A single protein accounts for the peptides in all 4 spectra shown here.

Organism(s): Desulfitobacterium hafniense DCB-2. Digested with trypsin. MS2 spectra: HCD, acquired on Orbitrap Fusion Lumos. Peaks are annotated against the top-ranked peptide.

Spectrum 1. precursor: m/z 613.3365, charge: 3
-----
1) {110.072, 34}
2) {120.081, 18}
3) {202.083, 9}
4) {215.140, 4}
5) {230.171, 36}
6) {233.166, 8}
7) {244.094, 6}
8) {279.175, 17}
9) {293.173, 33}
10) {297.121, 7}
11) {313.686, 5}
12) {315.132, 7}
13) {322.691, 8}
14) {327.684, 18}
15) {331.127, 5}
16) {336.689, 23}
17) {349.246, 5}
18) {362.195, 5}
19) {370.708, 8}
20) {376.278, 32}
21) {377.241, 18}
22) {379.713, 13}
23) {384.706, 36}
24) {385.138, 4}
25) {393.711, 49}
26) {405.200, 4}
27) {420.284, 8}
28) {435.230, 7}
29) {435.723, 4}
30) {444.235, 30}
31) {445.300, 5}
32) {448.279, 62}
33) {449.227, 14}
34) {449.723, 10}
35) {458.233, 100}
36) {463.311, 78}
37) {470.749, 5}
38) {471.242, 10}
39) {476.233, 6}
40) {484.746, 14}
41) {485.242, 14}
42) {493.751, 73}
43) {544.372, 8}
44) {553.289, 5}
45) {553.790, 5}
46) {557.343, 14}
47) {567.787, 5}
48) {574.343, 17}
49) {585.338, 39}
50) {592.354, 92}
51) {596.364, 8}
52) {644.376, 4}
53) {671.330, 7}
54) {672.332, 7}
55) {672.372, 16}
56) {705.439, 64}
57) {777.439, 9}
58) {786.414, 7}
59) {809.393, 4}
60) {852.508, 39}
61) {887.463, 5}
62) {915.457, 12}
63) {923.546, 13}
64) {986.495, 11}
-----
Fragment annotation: y1 +K[TMT6plex] (376.278), y2 +S (463.311), y3 +E (592.354), y4 +L (705.439), y5 +F (852.508), y6 +A (923.546), b1 +[TMT6plex]-F (377.241), b2 +A (448.279), b3 +H (585.338), b3 2+ (293.173), b4 +S (672.372), b4 2+ (336.689), b5 +N (786.414), b5 2+ (393.711), b6 +E (915.457), b6 2+ (458.233), b7 +A (986.495), b7 2+ (493.751), y2-H2O (445.300), y3-H2O (574.343), b4-H2O 2+ (327.684), b5-H2O 2+ (384.706), b6-H2O 2+ (449.227), b6-NH3 2+ (449.723), b7-H2O 2+ (484.746), b7-NH3 2+ (485.242), a1 (349.246), a2 (420.284), a3 (557.343), a4 (644.376), a6 (887.463), int(SN) (202.083), int(NE) (244.094), int(NEA-H2O) (297.121), int(NEA) (315.132), int(SNE) (331.127), Imm-H (110.072), Imm-F (120.081), tag ion (230.171)
First choice: [TMT6plex]-FAHSNEAFLESK[TMT6plex] (very strong, 99%)

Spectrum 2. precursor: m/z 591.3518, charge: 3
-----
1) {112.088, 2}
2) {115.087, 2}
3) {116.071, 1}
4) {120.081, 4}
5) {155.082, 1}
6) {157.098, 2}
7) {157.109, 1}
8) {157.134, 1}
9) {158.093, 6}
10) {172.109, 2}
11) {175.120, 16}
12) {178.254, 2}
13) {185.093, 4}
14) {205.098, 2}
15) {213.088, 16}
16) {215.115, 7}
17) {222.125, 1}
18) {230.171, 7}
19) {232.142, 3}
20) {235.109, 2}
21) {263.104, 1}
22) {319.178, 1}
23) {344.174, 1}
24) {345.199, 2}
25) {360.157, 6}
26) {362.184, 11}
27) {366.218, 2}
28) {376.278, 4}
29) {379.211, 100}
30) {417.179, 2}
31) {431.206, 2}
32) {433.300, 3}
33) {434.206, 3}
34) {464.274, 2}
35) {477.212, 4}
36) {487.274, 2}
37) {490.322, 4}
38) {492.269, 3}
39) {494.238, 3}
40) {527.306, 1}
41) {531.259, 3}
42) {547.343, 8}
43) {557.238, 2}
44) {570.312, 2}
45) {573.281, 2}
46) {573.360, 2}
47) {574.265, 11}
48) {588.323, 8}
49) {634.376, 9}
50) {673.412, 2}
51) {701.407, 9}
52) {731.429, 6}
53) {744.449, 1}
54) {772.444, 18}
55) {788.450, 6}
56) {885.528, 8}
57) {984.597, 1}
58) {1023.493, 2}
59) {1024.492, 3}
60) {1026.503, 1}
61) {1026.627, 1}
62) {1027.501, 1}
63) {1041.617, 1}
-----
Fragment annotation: y1 +K[TMT6plex] (376.278), y2 +G (433.300), y3 +G (490.322), y4 +G (547.343), y5 +S (634.376), y6 +P (731.429), y6 2+ (366.218), y7 +G (788.450), b3 +[TMT6plex]-AGE (487.274), b4 +T (588.323), b5 +I (701.407), b6 +A (772.444), b7 +L (885.528), b8 +V (984.597), b9 +G (1041.617), b4-H2O (570.312), a5 (673.412), a6 (744.449), tag ion (230.171)
First choice: [TMT6plex]-AGETIALVGPSGGGK[TMT6plex] (very strong, 99%)

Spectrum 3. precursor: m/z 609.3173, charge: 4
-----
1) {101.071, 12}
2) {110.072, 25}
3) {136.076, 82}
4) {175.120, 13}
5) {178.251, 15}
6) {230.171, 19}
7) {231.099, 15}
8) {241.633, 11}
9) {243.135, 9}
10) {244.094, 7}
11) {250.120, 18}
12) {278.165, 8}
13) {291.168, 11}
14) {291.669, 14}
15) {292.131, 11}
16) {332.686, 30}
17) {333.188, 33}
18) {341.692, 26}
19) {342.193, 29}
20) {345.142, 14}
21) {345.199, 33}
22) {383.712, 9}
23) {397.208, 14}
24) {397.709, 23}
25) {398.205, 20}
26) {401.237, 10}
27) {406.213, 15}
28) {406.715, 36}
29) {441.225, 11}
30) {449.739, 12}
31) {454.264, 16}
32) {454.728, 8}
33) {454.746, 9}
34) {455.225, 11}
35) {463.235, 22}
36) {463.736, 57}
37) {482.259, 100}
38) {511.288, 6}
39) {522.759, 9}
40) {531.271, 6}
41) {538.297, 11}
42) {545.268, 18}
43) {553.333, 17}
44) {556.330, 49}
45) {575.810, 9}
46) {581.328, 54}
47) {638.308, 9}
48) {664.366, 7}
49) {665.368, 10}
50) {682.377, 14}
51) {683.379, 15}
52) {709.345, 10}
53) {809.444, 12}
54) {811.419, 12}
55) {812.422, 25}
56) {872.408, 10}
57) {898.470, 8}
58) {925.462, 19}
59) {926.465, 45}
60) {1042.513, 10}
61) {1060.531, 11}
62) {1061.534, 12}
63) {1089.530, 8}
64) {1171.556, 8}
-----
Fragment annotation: y1 +R (175.120), y4 +HYY (638.308), y5 +A (709.345), y6 +Y (872.408), y8 +GI (1042.513), y9 +E (1171.556), b2 +[TMT6plex]-GN (401.237), b3 +H (538.297), b5 2+ +QE (398.205), b6 2+ +L (454.746), b7 2+ +L (511.288), b8 2+ +E (575.810), y13-H2O 2+ (811.419), Imm-Q (101.071), Imm-H (110.072), Imm-Y (136.076), tag ion (230.171)
First choice: [TMT6plex]-GNHQELLEIEGIYAHYYR (very strong, 99%)

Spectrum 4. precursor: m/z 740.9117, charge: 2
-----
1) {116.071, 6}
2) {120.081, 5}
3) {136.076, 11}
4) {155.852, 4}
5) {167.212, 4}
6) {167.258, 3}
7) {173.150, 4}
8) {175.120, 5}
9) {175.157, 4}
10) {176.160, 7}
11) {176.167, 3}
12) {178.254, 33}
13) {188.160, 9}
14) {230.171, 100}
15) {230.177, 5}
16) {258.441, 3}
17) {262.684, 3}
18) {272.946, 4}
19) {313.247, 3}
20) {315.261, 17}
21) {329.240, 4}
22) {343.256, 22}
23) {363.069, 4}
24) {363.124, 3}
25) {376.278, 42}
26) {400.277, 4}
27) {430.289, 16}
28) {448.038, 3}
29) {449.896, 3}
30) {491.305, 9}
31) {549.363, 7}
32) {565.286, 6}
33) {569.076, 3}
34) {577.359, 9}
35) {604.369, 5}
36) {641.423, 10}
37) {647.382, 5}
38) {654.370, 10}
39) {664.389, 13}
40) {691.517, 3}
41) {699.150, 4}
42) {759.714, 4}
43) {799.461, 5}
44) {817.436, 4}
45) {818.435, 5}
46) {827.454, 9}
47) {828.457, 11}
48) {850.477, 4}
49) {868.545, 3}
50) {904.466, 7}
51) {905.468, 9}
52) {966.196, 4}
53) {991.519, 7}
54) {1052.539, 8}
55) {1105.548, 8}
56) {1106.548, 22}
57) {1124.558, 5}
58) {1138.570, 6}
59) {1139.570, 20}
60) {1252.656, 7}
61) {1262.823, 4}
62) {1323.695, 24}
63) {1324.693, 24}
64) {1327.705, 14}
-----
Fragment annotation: y1 +K[TMT6plex] (376.278), y2 +D (491.305), y3 +Y (654.370), y4 +Y (817.436), y5 +S (904.466), y7 +SF (1138.570), b1 +[TMT6plex]-L (343.256), b2 +S (430.289), b3 +F (577.359), b4 +S (664.389), b5 +Y (827.454), b7 +YD (1105.548), a1 (315.261), a3 (549.363), a5 (799.461), Imm-F (120.081), Imm-Y (136.076), tag ion (230.171)
First choice: [TMT6plex]-LSFSYYDK[TMT6plex] (very strong, 99%)

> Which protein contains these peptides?
ABC transporter related (Dhaf_2528, B8FUE1).

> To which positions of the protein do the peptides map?
LSFSYYDK (105-112), FAHSNEAFLESK (224-235), AGETIALVGPSGGGK (364-378), GNHQELLEIEGIYAHYYR (555-572).

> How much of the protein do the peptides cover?
53 out of 580 residues (9%).